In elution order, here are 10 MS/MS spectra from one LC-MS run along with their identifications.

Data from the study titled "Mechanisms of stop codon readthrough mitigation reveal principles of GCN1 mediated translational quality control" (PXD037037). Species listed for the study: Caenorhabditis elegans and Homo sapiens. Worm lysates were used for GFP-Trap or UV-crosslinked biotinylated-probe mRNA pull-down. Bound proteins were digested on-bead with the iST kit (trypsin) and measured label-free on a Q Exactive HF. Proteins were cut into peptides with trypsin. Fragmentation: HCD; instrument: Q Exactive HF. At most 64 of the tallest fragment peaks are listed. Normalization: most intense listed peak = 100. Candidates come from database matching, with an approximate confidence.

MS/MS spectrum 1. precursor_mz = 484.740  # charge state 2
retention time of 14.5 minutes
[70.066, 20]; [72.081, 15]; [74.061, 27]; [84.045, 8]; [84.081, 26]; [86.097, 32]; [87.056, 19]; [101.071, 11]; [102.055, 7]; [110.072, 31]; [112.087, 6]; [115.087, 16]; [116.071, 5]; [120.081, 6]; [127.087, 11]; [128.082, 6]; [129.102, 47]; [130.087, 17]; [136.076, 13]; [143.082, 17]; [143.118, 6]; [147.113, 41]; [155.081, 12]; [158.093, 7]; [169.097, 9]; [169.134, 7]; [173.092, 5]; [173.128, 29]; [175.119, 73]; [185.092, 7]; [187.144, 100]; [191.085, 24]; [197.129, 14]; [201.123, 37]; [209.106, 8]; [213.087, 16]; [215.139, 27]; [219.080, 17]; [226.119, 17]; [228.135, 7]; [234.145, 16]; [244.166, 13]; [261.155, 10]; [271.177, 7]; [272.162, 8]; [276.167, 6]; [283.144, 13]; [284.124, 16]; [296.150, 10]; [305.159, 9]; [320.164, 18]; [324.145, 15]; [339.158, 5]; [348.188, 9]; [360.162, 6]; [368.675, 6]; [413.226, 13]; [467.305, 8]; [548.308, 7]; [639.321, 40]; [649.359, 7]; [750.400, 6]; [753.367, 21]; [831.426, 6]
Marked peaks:
74.06,imm. T
84.08,imm. K-NH3
86.10,imm. L/I
87.06,imm. N
129.10,y1-H2O
130.09,y1-NH3
147.11,y1
155.08,b2-CH4SO
191.09,a2
219.08,b2
234.15,y2
348.19,y3
548.31,y5
649.36,y6
750.40,y7
Leading candidate: M(+15.99)ATTSLNSK - very high

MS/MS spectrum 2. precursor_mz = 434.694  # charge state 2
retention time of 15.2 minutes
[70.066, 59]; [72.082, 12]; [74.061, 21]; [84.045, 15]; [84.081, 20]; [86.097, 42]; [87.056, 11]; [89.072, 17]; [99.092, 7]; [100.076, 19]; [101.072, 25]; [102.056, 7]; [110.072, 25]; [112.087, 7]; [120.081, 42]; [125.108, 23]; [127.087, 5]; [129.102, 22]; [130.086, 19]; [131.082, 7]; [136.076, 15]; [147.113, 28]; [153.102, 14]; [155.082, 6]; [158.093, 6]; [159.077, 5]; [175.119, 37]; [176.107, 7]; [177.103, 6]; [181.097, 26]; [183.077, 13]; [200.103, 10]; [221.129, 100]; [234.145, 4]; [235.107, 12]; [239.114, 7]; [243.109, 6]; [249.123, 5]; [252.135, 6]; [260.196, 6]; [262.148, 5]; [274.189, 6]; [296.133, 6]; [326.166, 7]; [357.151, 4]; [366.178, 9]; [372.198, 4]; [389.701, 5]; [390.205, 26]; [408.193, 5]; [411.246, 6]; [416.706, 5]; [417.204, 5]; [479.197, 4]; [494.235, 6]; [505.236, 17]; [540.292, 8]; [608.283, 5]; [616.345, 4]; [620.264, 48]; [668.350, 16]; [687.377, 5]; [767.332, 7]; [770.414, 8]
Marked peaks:
74.06,a1
84.05,imm. Q-NH3
101.07,imm. Q
112.09,imm. R-NH3
120.08,imm. F
158.09,y1-NH3
175.12,y1
221.13,a2
249.12,b2
262.15,y2
372.20,y3-H2O
390.21,y3
505.24,y4
620.26,y5
767.33,y6
Leading candidate: TFDDQSR - very high

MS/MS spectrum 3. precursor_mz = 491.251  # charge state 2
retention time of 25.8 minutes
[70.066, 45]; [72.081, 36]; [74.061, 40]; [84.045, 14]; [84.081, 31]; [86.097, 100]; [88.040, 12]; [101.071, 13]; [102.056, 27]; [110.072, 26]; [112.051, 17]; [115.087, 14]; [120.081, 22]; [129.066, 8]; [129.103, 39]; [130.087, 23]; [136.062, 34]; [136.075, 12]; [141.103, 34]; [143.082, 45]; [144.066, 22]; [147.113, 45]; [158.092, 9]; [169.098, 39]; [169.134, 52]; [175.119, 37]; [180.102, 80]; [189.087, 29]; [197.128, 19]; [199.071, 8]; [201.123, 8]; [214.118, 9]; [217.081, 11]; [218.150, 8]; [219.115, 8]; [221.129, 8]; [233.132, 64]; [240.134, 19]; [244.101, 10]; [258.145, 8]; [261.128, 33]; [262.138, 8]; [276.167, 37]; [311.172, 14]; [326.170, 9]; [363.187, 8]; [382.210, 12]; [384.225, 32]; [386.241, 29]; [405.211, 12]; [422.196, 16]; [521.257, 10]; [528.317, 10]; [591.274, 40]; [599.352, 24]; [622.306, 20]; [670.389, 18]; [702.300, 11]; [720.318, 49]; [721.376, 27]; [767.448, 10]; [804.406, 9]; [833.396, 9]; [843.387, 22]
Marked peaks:
72.08,imm. V
74.06,imm. T
84.05,imm. E-H2O
84.08,imm. K-NH3
86.10,imm. L/I
102.06,imm. E
129.10,y1-H2O
130.09,y1-NH3
147.11,y1
197.13,b2-CH4SO
233.13,a2
258.15,y2-H2O
261.13,b2
363.19,y3
521.26,y5
622.31,y6
721.38,y7
804.41,y8-CH4SO
Leading candidate: IM(+15.99)VTGTSEK - very high
Probable second peptide in the scan: M(+15.99)LEGEETR (2+), giving y1 175.12, y2 276.17, y3 405.21, y5 591.27, y6 720.32, y7 833.40

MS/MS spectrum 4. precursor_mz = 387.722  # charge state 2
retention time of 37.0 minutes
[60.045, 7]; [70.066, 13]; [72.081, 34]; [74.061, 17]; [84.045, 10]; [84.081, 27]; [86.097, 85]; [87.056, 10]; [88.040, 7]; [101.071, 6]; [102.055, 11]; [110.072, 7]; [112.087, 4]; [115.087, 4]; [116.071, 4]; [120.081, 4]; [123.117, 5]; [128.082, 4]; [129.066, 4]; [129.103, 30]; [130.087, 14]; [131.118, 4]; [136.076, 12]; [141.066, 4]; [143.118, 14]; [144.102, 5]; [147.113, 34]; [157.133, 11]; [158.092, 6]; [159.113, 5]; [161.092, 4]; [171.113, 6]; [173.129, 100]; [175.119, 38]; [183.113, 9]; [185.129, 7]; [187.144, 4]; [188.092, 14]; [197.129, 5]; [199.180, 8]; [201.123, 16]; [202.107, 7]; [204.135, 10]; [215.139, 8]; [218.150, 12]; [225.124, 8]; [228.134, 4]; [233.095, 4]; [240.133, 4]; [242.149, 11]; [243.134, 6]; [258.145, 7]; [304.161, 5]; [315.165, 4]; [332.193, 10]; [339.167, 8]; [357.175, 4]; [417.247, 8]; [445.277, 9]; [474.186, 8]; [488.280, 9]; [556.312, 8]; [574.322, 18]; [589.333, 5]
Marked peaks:
60.05,a1
84.05,imm. E-H2O
84.08,imm. K-NH3
86.10,imm. L/I
87.06,imm. N
102.06,imm. E
129.10,y1-H2O
130.09,y1-NH3
147.11,y1
173.13,a2
183.11,b2-H2O
201.12,b2
215.14,int(LE-CO)
218.15,y2
225.12,int(LE-H2O)
228.13,int(LN)
243.13,int(LE)
315.17,y3-NH3
332.19,y3
339.17,int(ELN-H2O)
357.18,int(ELN)
445.28,y4
556.31,y5-H2O
574.32,y5
Leading candidate: SLELNAK - high or TVELQGK - very low
Different peptides fit this precursor.
Probable second peptide in the scan: KDDDVTALER (3+), giving y1 175.12, y2 304.16, y3 417.25, b4 474.19, y4 488.28, y5 589.33

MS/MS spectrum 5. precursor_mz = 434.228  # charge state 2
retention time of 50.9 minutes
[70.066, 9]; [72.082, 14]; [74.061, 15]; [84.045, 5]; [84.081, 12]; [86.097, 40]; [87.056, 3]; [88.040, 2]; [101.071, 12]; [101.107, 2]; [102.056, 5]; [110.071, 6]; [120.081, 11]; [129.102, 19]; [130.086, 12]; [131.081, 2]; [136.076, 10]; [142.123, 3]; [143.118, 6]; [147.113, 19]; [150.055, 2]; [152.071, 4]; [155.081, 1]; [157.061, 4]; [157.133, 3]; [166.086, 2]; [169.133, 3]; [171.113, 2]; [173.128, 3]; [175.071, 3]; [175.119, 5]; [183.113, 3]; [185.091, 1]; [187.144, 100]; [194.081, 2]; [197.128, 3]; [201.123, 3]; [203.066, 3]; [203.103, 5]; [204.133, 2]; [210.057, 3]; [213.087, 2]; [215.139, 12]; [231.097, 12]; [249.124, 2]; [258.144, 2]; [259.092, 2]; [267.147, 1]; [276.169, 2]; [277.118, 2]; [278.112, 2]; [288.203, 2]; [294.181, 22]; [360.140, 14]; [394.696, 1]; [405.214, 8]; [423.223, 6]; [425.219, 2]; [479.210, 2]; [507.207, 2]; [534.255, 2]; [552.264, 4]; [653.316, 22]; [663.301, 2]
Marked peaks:
74.06,a1
84.05,imm. E-H2O
84.08,imm. K-NH3
86.10,imm. L/I
101.11,imm. K
102.06,imm. E
120.08,imm. F
129.10,y1-H2O
130.09,y1-NH3
147.11,y1
187.14,a2
197.13,b2-H2O
203.10,int(TE-CO)
213.09,int(TE-H2O)
215.14,b2
231.10,int(TE)
249.12,int(EF-CO)
259.09,int(EE)
276.17,y2-H2O
277.12,int(EF)
294.18,y2
360.14,int(TEE)
405.21,y3-H2O
423.22,y3
425.22,precursor-H2O²⁺
507.21,int(TEEF)
534.26,y4-H2O
552.26,y4
653.32,y5
Leading candidate: TLTEEFK - very high

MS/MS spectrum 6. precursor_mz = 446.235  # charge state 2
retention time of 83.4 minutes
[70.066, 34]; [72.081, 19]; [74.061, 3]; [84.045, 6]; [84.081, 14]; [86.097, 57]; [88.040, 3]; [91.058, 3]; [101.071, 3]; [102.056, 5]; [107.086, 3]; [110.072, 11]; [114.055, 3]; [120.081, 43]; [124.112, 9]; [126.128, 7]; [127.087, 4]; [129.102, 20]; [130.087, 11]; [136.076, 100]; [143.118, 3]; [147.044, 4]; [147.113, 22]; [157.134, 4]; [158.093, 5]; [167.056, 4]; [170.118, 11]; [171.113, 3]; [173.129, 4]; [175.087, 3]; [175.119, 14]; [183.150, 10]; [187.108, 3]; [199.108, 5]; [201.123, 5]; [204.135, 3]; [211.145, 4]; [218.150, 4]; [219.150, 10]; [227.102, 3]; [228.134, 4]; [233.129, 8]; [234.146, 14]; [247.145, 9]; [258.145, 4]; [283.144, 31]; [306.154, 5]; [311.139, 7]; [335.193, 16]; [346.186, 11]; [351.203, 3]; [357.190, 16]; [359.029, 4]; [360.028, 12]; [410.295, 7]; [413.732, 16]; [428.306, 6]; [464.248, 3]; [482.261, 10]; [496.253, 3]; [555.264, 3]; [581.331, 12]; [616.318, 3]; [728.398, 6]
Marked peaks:
72.08,imm. V
74.06,imm. T
84.08,imm. K-NH3
120.08,imm. F
129.10,y1-H2O
130.09,y1-NH3
136.08,imm. Y
147.11,y1
219.15,int(FV-CO)
234.15,y2
247.15,int(FV)
283.14,a2
311.14,b2
335.19,y3
464.25,y4-H2O
482.26,y4
581.33,y5
728.40,y6
Leading candidate: YFVFTSK - very high

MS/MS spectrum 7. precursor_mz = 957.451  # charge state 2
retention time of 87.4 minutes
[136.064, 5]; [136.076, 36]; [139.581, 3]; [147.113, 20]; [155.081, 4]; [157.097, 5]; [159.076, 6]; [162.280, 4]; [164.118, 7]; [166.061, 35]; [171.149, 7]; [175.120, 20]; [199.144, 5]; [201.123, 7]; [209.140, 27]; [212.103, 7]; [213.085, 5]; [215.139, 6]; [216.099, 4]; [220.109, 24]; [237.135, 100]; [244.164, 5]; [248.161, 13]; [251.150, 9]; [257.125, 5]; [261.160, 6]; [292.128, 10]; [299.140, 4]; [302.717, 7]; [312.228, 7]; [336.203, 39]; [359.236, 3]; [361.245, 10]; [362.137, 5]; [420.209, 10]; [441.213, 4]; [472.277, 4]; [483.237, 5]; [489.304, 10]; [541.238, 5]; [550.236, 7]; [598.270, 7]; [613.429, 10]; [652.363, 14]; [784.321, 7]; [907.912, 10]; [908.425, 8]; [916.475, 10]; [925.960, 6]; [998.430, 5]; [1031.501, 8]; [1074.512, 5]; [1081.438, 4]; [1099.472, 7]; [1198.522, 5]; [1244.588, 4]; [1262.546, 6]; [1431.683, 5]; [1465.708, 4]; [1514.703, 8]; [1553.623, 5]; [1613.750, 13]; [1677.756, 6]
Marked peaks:
136.08,imm. Y
147.11,y1
209.14,a2
215.14,int(LT)
237.14,b2
248.16,y2
292.13,int(YQ)
336.20,b3
361.25,y3
362.14,int(VM(+15.99)D)
472.28,y4-NH3
483.24,b4
489.30,y4
541.24,b10-H2O²⁺
550.24,b10²⁺
598.27,b5
652.36,y5
784.32,b7
907.91,y15²⁺
916.48,y7
998.43,b9
1031.50,y8
1099.47,b10
1262.55,b11
1431.68,y12
1514.70,y13-CH4SO
1677.76,y14
Leading candidate: VHVM(+15.99)DGEVDTYYQLTK - very high

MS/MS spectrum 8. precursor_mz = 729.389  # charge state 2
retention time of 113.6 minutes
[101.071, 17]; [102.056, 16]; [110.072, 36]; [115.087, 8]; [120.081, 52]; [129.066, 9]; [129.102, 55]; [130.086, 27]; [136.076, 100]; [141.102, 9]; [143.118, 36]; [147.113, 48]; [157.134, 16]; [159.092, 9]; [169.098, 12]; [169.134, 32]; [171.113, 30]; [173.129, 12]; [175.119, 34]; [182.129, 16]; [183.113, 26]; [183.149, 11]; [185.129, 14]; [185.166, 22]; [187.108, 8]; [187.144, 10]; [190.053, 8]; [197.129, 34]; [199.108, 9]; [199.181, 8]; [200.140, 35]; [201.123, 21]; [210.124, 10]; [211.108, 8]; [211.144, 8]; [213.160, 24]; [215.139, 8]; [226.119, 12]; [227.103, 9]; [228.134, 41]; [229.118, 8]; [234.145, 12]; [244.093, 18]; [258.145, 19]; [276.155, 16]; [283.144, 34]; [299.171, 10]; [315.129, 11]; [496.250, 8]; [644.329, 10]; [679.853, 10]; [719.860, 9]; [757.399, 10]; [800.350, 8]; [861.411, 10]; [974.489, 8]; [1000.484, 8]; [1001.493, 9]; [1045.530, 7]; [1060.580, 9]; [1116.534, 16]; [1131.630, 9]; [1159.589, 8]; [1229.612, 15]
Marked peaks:
102.06,imm. E
110.07,imm. H
129.10,y1-H2O
130.09,y1-NH3
136.08,imm. Y
143.12,a2
147.11,y1
171.11,b2
200.14,a3
210.12,b3-H2O
228.13,b3
244.09,int(GAD)
258.15,y2-H2O
276.16,y2
299.17,b4
315.13,int(AGAD)
644.33,y11²⁺
679.85,y12²⁺
1159.59,y9
Leading candidate: VAGADIEHYLLEK - very high

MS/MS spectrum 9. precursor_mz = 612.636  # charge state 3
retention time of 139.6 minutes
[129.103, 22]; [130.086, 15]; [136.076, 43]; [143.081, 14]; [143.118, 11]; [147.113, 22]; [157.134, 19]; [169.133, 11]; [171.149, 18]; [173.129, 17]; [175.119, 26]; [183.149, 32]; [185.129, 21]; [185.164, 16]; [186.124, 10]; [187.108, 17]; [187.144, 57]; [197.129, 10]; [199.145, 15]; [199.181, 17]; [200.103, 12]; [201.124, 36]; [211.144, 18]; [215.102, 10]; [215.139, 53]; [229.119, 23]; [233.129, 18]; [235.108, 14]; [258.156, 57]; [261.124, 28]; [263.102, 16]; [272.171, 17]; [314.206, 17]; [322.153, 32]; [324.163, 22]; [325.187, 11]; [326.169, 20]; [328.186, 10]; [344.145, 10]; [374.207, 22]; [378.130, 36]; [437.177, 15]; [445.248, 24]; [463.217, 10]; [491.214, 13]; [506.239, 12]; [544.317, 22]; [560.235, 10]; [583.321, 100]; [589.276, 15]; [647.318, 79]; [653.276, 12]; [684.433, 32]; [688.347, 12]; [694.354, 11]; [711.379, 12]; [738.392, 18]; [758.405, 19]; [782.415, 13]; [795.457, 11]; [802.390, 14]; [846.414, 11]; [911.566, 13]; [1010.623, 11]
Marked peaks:
175.12,y1
235.11,a2
258.16,y2-CH4SO
263.10,b2
322.15,y2
324.16,y5²⁺
378.13,b3
437.18,y3
463.22,a4
491.21,b4
583.32,y5-CH4SO
647.32,y5
711.38,y6-CH4SO
782.42,y7-CH4SO
846.41,y7
Leading candidate: FDDLVESLAAQPIDM(+15.99)R - very high

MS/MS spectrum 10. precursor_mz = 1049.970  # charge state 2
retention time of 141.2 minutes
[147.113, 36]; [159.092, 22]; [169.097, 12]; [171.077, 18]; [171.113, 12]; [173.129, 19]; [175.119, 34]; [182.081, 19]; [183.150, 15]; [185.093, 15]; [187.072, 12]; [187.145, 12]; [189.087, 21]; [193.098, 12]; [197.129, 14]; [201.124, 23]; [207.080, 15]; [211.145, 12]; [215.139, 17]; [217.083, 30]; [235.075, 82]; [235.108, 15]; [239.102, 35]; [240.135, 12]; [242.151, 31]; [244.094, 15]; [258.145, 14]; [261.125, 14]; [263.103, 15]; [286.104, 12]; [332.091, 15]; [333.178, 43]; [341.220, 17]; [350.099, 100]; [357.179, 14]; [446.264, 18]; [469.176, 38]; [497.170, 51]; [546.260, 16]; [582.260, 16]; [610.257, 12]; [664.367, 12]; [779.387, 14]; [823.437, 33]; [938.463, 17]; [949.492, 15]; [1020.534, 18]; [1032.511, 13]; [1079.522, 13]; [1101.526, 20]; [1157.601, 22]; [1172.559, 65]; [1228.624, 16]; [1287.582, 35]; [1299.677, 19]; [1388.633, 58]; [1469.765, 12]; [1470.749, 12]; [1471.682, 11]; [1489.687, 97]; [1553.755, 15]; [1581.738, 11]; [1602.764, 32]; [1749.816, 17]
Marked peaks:
171.08,b2-CH4SO
182.08,y1
187.07,int(DA)
187.15,int(LT-CO)
189.09,int(TD-CO)
197.13,int(LT-H2O)
207.08,a2
215.14,int(LT)
217.08,int(TD)
235.08,b2
235.11,int(AY)
239.10,y2
263.10,int(DF)
286.10,b3-CH4SO
332.09,b3-H2O
350.10,b3
469.18,a4
497.17,b4
546.26,b5-CH4SO
582.26,a5
610.26,b5
823.44,y7
938.46,y8
1101.53,y9
1172.56,y10
1287.58,y11
1388.63,y12
1471.68,y13-H2O
1489.69,y13
1602.76,y14
1749.82,y15
Leading candidate: M(+15.99)SDFLTTDAYDRLVSEGY - very high